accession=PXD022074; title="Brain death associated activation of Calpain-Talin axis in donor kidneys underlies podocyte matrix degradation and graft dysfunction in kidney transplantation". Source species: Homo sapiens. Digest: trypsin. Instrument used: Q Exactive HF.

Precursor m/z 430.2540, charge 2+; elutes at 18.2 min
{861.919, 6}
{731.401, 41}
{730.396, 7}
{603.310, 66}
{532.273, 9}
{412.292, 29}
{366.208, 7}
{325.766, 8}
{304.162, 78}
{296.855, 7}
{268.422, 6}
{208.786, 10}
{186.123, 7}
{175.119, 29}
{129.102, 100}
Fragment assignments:
* 175.119 = y1 +R
* 304.162 = y2 +E
* 532.273 = y4 +LD
* 603.310 = y5 +A
* 731.401 = y6 +K
* 366.208 = y6++
Sequence: KKALDER
Chance of being right: 0.99
PTMs: none
Mass error: +1.3 ppm
Explained intensity: 56%
Cleavages seen: 5 of 6
Neutral mass: 858.493 Da